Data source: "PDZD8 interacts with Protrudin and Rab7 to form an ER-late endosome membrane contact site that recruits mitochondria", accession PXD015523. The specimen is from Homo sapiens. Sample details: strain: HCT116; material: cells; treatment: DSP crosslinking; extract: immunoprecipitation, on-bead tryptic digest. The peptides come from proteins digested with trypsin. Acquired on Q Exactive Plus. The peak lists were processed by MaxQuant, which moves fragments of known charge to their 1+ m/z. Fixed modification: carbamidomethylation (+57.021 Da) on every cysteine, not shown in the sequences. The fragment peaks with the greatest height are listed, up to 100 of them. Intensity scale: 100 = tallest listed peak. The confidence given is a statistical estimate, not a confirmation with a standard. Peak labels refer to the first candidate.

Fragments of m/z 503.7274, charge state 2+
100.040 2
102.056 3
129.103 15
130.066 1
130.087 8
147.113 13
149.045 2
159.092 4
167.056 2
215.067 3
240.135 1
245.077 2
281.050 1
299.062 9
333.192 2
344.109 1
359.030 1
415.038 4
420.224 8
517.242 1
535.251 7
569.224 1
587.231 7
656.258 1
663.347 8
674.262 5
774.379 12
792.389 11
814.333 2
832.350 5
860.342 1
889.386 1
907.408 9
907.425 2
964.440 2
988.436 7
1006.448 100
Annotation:
* 100.040 = b1
* 102.056 = E immonium
* 129.103 = y1-H2O
* 130.087 = y1-NH3
* 147.113 = y1
* 159.092 = W immonium
* 215.067 = b2
* 333.192 = y2
* 344.109 = b3
* 420.224 = y3
* 517.242 = y4-H2O
* 535.251 = y4
* 569.224 = b5-H2O
* 587.231 = b5
* 656.258 = b6-H2O
* 663.347 = y5
* 674.262 = b6
* 774.379 = y6-H2O
* 792.389 = y6
* 832.350 = a7
* 860.342 = b7
* 907.408 = y7
* 1006.448 = precursor
Likeliest peptide: (+42.01)-GDEKDSWK (very strong)
Chemical formula: C43H63N11O17 | Mass error: -0.1 ppm | Explained intensity: 87% | Neutral mass: 1005.440 Da | Stretches of unproven order: none